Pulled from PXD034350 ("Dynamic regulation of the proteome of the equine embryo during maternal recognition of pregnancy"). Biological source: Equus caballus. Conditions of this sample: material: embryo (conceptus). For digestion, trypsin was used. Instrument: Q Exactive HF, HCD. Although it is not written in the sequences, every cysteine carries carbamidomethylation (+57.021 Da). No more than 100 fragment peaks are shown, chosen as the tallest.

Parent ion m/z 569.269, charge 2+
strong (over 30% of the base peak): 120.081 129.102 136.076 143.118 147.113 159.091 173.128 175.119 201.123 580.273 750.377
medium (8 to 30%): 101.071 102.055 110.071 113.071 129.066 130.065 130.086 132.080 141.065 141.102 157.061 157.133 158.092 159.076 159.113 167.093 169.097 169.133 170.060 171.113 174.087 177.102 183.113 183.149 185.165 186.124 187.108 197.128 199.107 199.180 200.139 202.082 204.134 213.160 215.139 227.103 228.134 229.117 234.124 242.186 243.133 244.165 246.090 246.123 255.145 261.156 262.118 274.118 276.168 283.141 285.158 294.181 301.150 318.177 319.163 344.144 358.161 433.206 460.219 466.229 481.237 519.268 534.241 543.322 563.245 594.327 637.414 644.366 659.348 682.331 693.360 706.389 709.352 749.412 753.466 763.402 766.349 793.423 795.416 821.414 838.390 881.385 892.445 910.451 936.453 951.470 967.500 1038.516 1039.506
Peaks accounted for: 147.11 [y(1)]; 319.16 [y(3)]; 466.23 [y(4)]; 580.27 [y(5)]; 693.36 [y(6)]; 750.38 [y(7)]; 936.45 [y(8)]; 202.08 [b(2)]; 129.10 [y(1)-18]; 130.09 [y(1)-17]; 301.15 [y(3)-18]; 563.25 [y(5)-17]; 460.22 [y(8)-17^2+]; 174.09 [a(2)]; 285.16 [GIN internal]; 120.08 [imm F]; 159.09 [imm W]
Leading candidate: NSWGINFGDK [fairly high]
PTMs: none
Chemical formula: C51H72N14O16
Theoretical neutral mass: 1136.5251 Da
Bonds covered: 7 of 9
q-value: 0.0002
Stretches of unproven order: N1-S2, G8-D9